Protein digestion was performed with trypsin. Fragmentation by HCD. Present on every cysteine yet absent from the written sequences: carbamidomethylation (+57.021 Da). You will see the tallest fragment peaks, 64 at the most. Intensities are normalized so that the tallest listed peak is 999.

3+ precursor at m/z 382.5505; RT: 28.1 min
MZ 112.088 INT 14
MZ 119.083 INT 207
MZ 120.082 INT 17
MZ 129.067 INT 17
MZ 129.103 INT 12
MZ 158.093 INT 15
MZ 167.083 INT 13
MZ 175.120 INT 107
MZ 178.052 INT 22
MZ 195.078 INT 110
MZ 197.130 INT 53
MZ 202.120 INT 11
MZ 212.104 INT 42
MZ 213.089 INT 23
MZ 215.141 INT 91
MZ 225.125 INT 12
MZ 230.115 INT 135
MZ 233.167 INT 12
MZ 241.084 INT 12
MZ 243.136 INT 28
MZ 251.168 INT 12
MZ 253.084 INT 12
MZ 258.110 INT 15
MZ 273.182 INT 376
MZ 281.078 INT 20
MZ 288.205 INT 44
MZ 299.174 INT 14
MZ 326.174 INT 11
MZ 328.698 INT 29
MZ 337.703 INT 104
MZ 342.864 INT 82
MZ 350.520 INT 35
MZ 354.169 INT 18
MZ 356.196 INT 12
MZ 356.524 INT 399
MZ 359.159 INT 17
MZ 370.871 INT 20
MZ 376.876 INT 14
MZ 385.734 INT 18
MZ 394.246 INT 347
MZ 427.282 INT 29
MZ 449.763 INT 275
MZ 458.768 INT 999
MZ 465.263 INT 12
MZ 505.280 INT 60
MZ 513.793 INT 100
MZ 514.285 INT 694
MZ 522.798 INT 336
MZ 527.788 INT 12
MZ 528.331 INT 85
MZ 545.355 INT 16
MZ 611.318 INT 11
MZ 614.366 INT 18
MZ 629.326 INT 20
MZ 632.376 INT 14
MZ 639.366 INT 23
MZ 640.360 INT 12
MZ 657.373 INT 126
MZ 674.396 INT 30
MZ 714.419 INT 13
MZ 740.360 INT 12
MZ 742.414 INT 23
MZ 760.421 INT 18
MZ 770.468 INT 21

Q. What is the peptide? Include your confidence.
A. TQEIETRLR, 99%

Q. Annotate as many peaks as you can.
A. y7++ = 458.77; y8-NH3++ = 514.29; y4++ = 273.18; y6++ = 394.25; y8++ = 522.80; y7-H2O++ = 449.76; b2 = 230.12; y5-NH3 = 657.37; y1 = 175.12; y5++ = 337.70; y8-H2O++ = 513.79; int(EI-CO) = 215.14; y4-NH3 = 528.33; y2 = 288.21; b2-H2O = 212.10; y5 = 674.40; y3-NH3 = 427.28; y5-H2O++ = 328.70; int(EI) = 243.14; b2-NH3 = 213.09; y6-NH3++ = 385.73; b3 = 359.16; y4 = 545.36; int(QE) = 258.11; y1-NH3 = 158.09; imm(R-NH3) = 112.09; parent-NH3+++ = 376.88; int(EI-H2O) = 225.13; a2 = 202.12

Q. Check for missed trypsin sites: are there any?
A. Yes, 1: after R7.